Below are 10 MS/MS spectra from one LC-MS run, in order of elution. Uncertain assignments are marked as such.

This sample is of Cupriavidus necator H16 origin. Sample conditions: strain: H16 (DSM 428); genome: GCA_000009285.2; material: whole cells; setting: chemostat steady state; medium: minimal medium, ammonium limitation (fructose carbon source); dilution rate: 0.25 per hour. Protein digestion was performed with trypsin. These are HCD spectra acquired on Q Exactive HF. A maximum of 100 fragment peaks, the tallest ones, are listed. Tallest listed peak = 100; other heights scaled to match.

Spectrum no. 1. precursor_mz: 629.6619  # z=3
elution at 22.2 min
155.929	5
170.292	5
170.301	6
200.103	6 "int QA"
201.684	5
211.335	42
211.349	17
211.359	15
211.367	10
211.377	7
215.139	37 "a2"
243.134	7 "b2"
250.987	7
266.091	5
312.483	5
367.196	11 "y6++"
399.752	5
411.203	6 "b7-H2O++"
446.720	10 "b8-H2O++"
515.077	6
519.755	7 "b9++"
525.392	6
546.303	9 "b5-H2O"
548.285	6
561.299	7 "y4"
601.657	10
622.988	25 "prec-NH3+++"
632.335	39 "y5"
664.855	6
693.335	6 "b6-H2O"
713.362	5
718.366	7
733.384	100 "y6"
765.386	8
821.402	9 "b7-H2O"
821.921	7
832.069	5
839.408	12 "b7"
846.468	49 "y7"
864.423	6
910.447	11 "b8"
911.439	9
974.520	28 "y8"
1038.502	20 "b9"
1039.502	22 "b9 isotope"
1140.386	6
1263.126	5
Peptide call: EILHAM(ox)QAQITAEREK via the M+3 peak (high, 90%)
Molecular formula: C79H134N24O27S | Matched intensity: 65% | Neutral mass: 1885.964 Da (M+3 peak)

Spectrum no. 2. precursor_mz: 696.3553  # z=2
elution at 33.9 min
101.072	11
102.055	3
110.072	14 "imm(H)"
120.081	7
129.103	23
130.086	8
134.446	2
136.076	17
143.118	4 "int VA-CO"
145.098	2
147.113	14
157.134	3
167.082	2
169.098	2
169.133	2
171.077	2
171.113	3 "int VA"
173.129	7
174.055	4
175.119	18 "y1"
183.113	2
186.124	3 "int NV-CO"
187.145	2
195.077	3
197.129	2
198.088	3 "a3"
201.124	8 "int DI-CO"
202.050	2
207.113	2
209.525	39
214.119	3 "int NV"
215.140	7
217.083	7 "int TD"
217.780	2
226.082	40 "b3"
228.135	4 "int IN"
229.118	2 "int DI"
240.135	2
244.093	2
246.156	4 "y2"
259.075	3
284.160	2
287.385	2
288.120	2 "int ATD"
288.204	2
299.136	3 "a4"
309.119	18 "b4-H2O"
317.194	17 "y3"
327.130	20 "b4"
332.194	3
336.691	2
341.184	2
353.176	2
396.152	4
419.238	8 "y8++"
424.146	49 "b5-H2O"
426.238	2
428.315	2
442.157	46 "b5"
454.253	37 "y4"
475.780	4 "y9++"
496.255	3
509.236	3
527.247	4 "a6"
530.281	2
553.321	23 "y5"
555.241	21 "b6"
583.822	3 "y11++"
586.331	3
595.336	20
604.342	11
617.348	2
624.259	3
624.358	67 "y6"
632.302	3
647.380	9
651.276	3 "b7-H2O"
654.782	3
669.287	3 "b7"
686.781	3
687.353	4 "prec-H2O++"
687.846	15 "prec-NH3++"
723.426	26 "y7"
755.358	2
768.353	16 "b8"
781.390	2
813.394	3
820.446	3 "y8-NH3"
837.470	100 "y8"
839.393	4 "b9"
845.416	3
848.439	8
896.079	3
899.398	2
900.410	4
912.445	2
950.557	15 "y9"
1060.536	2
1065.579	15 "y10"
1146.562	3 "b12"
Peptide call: GN(-nh3)ATDINVAVHAAR (moderate, 70%)
Neutral mass: 1390.696 Da

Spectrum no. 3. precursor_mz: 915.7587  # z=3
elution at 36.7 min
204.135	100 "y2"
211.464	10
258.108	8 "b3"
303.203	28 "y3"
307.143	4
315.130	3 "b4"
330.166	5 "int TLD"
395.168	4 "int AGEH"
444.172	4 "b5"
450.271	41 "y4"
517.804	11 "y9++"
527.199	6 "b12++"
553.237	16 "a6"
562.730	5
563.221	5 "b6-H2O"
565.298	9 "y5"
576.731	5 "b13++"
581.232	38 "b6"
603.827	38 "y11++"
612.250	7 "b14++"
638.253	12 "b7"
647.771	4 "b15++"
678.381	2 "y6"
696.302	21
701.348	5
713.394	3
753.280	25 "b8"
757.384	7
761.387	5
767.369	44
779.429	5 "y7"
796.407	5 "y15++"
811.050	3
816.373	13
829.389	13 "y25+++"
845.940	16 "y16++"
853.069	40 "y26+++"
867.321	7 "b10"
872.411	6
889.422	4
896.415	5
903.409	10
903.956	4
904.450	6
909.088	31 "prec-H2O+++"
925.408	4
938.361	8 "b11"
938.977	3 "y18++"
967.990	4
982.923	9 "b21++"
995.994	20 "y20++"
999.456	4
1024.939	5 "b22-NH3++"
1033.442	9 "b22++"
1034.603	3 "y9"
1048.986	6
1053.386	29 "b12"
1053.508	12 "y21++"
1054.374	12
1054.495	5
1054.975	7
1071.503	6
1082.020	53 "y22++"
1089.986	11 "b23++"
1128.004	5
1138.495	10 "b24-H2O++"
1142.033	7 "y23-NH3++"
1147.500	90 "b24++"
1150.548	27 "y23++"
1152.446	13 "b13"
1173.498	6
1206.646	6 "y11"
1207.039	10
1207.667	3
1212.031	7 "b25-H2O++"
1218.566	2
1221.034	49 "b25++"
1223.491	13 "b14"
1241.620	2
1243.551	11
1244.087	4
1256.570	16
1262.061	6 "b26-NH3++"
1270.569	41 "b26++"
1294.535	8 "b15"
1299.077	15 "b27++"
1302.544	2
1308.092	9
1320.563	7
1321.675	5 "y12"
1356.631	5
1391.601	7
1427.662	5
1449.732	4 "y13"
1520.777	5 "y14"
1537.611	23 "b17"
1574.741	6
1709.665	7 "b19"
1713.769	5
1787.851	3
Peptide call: GEAGEHGDGGADVAAQN(deam)GDRVTLDFVGK via the M+2 peak (high, 90%)
Molecular formula: C113H175N35O45 | Matched intensity: 76% | Neutral mass: 2744.254 Da (M+2 peak)

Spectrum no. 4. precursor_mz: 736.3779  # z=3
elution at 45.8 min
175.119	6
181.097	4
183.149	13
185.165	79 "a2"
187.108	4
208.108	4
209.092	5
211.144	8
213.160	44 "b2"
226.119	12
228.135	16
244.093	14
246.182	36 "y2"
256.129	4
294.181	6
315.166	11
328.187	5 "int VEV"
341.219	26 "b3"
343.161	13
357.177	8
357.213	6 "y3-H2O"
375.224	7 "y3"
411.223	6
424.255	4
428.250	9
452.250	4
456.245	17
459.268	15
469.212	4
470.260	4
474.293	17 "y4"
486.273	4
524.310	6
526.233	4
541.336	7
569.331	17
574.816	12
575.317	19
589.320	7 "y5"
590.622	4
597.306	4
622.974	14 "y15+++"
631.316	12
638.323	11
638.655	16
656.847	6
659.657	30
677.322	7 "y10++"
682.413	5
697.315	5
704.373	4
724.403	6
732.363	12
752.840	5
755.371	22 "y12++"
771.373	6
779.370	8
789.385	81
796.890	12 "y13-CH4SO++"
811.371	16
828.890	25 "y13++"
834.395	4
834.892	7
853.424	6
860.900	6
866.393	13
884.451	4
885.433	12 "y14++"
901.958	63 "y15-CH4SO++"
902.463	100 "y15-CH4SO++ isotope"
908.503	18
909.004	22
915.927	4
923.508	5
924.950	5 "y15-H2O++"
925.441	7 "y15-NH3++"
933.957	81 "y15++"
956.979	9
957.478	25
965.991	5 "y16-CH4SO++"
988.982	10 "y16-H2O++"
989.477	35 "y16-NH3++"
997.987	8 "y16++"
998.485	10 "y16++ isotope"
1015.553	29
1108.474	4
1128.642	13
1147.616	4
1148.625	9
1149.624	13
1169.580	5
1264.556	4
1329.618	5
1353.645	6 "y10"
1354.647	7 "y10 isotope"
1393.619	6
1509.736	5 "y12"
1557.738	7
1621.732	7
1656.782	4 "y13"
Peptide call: IVQPIM(ox)GVQFW(diox)RDDVEVK (moderate, 75%)
Neutral mass: 2206.112 Da

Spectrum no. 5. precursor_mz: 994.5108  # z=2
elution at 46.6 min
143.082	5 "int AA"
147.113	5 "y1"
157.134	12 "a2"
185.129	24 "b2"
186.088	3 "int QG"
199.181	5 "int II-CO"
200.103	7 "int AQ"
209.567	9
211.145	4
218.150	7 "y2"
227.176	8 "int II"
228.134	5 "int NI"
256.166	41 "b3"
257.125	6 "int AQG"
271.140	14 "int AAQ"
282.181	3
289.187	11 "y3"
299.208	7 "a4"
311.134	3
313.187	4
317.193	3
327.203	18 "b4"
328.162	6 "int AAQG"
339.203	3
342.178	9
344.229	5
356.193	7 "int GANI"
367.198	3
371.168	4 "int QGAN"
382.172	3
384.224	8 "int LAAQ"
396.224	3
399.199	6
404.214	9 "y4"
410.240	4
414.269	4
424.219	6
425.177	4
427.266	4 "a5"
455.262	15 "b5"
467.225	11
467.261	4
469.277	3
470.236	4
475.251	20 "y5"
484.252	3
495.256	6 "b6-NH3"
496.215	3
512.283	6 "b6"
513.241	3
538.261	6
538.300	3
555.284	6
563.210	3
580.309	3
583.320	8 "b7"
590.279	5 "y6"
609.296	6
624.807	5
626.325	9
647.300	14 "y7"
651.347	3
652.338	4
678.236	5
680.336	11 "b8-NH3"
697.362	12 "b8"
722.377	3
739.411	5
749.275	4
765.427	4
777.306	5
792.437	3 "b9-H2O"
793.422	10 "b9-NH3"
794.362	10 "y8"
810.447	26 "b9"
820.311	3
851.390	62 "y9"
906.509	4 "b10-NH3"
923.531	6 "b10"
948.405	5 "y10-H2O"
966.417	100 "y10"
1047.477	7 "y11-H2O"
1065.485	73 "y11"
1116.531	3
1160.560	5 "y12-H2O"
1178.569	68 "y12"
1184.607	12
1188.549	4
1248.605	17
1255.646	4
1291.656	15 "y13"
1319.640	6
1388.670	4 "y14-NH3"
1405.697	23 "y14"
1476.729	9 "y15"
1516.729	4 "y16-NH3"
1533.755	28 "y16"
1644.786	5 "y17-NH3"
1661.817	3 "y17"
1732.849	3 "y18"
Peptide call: ALAAQGANIIVN(deam)GFGDADAAK (very high, 99%)
Molecular formula: C86H138N24O30 | Matched intensity: 78% | Neutral mass: 1987.007 Da

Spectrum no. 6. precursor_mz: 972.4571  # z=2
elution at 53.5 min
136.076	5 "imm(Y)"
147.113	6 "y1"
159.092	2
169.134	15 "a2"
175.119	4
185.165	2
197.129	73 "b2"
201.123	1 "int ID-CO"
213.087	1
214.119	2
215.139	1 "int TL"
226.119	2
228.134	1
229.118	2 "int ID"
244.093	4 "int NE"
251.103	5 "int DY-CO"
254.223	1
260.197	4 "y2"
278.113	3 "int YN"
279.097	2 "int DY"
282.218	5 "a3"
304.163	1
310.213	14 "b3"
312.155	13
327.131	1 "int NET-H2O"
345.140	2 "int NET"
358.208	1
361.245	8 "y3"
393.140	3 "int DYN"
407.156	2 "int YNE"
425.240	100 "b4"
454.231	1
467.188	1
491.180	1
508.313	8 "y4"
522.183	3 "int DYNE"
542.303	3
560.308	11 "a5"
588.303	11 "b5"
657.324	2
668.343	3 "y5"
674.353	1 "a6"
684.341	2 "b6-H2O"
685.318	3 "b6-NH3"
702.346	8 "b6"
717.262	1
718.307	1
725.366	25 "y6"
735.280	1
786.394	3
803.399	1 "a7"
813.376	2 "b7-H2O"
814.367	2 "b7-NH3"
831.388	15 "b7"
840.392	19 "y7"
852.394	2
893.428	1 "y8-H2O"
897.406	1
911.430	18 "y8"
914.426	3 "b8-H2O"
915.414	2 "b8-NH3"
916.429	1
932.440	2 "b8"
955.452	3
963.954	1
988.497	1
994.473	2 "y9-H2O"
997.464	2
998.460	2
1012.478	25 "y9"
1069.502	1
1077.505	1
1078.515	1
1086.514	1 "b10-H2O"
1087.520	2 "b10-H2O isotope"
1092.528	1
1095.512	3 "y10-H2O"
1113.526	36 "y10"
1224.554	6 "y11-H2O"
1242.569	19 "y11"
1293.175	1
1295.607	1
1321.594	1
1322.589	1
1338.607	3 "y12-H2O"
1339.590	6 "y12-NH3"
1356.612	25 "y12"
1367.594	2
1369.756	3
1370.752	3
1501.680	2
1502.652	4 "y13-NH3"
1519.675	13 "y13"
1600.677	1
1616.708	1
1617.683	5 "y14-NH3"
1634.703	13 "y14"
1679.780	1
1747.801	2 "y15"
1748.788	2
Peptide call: (+26)-LGIDYNETTADGC(cam)FTLK (high, 85%)
Matched intensity: 87% | Neutral mass: 1942.900 Da

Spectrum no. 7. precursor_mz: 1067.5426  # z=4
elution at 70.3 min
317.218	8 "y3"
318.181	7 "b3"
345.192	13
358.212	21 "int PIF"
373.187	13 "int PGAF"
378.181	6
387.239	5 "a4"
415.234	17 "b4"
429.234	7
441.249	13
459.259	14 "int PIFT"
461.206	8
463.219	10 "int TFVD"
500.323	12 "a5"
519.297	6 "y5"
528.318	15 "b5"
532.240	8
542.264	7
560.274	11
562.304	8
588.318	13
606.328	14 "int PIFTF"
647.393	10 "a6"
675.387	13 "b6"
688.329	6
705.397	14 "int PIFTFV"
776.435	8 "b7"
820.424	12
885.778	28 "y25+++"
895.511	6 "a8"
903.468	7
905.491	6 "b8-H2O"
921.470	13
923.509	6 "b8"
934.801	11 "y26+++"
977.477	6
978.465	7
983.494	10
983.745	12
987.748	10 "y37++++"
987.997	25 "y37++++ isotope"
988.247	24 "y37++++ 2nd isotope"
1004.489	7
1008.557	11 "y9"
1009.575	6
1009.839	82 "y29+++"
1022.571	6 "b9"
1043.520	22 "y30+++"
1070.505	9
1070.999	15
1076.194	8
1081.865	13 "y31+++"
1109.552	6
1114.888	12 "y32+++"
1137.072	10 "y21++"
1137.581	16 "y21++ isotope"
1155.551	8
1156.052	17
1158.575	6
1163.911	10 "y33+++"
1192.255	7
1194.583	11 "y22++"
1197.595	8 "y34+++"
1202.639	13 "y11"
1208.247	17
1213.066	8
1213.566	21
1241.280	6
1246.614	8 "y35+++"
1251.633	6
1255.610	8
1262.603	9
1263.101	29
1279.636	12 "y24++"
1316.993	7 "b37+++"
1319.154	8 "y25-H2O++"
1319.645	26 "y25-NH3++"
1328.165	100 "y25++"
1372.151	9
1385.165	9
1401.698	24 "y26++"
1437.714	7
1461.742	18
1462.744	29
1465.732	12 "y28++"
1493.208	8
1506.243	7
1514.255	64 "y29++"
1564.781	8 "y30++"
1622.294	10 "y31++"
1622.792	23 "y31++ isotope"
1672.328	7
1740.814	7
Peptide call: FGLPIFTFVDTPGAFPGIDAEERGQSEAIGHNLYVMAGLK via the M+2 peak (high, 90%)
Molecular formula: C196H294N48O57S | Matched intensity: 64% | Neutral mass: 4266.141 Da (M+2 peak)

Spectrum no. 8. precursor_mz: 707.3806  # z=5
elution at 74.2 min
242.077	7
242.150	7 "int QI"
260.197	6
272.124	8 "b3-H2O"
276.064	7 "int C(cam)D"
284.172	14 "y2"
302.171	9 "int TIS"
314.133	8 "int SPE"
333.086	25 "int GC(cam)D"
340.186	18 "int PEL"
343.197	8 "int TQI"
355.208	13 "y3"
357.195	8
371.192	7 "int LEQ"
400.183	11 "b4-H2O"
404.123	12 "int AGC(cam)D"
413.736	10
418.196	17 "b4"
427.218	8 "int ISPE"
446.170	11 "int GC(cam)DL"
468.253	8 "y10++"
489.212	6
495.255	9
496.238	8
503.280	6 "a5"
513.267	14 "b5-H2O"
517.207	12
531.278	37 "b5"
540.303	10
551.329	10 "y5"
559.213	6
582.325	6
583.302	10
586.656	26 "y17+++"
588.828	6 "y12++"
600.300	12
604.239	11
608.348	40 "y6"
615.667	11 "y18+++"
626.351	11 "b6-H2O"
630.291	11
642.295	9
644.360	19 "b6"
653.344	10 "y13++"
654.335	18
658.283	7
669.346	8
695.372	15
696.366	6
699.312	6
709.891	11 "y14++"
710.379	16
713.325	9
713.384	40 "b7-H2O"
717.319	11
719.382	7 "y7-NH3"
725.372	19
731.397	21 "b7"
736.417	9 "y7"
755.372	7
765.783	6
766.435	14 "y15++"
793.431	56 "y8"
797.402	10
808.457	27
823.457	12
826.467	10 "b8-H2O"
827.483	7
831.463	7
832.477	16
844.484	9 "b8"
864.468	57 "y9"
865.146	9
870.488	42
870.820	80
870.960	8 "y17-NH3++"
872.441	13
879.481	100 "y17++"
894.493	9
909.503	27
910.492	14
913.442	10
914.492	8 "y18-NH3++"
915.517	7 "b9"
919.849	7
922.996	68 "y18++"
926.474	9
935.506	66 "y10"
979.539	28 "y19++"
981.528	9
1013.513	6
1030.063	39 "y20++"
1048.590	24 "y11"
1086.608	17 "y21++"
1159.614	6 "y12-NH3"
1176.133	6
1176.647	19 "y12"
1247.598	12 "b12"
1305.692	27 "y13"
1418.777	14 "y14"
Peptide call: STTQILSLAGC(cam)DLLTISPELLEQLAAGQGPVAHK via the M+1 peak (very high, 99%)
Molecular formula: C154H259N41O51S | Matched intensity: 64% | Neutral mass: 3531.867 Da (M+1 peak)

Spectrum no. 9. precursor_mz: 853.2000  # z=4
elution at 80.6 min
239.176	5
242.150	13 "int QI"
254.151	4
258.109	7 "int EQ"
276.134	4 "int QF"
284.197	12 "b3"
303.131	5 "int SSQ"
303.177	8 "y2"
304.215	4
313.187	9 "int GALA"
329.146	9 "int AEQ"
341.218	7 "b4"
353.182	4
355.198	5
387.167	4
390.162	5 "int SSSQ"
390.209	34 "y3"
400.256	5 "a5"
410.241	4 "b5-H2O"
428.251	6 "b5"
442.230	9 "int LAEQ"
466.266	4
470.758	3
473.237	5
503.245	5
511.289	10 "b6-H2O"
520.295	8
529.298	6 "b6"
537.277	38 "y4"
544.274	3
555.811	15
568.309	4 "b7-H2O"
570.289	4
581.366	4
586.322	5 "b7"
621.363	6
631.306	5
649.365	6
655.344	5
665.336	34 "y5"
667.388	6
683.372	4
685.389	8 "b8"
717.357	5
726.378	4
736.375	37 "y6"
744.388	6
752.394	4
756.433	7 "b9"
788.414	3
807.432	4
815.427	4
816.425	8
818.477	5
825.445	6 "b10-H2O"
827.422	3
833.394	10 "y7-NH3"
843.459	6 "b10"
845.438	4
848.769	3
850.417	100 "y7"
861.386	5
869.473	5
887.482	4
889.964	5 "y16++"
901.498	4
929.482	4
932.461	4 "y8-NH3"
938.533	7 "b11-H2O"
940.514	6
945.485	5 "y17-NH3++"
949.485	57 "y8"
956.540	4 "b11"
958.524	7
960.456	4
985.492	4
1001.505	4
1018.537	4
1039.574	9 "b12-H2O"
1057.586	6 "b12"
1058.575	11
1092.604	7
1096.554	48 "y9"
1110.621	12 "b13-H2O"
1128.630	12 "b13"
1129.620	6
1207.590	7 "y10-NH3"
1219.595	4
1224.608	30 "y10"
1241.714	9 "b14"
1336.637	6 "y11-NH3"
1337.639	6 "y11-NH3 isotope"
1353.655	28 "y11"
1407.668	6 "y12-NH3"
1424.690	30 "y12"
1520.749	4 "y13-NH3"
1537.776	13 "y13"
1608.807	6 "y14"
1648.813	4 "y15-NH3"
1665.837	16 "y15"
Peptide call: GLLGSTGVASLTALSSSQIGALAEQFVNAQFSQR via the M+1 peak (very high, 99%)
Molecular formula: C148H242N42O50 | Matched intensity: 75% | Neutral mass: 3408.771 Da (M+1 peak)

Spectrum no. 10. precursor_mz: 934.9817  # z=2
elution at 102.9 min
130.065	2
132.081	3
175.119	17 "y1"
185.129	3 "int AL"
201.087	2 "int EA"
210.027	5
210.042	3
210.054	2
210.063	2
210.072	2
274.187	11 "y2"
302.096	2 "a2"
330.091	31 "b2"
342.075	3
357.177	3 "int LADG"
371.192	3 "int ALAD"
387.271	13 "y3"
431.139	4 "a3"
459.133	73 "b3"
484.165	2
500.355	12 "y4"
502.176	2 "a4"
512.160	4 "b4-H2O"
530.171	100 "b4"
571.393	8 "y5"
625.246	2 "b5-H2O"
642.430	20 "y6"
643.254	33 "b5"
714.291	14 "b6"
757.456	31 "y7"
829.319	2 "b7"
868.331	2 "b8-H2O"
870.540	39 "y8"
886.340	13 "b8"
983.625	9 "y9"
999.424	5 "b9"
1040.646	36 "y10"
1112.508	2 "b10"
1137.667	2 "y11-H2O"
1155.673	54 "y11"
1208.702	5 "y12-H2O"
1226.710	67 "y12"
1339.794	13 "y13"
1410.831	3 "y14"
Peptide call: C(pyrocam)WEALADGLLDAALLVR (moderate, 75%)
Neutral mass: 1867.949 Da